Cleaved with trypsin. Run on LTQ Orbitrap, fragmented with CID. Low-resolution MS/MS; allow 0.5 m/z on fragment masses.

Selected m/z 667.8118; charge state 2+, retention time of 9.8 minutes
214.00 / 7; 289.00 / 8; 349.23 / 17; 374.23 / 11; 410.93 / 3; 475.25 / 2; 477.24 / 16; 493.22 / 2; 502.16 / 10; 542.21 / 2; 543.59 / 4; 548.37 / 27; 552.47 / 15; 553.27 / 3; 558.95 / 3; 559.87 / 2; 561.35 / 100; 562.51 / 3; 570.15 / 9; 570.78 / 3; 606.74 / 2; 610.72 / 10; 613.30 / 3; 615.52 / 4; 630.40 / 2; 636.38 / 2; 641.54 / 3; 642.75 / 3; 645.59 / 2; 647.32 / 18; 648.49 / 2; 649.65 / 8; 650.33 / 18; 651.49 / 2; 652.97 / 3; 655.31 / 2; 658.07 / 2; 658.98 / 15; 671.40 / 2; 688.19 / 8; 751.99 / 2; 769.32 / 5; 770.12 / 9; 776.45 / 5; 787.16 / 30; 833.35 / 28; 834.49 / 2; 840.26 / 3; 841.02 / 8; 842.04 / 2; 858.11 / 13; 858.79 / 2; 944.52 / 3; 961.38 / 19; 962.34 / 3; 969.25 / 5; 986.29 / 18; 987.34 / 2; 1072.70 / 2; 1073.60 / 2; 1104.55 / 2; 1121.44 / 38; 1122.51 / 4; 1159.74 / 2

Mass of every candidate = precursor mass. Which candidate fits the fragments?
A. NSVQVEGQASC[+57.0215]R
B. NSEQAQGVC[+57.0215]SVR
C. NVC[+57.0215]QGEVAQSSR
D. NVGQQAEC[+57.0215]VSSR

Chosen: C (NVC[+57.0215]QGEVAQSSR). The matched b and y ions number 3 for A, 2 for B, 19 for C and 7 for D.

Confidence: firm
Matched peaks:
b2: 214.00
y3: 349.23
b3: 374.23
y4: 477.24
b4: 502.16
y5: 548.37
y10-H2O++: 552.47
y10++: 561.35
y11++: 610.72
y6: 647.32
y6 isotope: 648.49
prec-H2O++: 658.98
b6: 688.19
b7-H2O: 769.32
b7-NH3: 770.12
y7: 776.45
b7: 787.16
y8: 833.35
y8 isotope: 834.49
b8-H2O: 840.26
b8: 858.11
y9-NH3: 944.52
y9: 961.38
y9 isotope: 962.34
b9-NH3: 969.25
b9: 986.29
b9 isotope: 987.34
y10: 1121.44
y10 isotope: 1122.51